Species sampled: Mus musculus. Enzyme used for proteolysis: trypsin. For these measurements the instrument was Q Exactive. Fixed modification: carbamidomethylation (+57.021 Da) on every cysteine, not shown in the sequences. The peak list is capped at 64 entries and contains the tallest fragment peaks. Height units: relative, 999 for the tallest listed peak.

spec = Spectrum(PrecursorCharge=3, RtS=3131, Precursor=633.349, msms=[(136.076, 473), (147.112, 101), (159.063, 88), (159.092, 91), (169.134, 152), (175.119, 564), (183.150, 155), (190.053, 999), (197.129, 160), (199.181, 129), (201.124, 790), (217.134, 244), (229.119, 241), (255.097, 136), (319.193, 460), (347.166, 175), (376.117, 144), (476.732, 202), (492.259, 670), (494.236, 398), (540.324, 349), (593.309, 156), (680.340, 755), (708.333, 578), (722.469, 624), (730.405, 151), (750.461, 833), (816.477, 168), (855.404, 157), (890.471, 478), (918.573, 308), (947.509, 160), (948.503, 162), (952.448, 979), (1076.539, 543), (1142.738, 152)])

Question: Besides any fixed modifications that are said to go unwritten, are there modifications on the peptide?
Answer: None to report.

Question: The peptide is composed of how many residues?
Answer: The peptide is 17 residues long.

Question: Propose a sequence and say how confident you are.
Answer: NRVGLPLPVPFSEPGYR (prob. 99%)

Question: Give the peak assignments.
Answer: 136.076: imm(Y), 169.134: internal-PV-CO, 175.119: y_1, 197.129: internal-PV, 319.193: b_6++, 476.732: y_8++, 492.259: y_4, 540.324: b_5, 708.333: y_6, 722.469: a_7, 750.461: b_7, 855.404: y_7, 952.448: y_8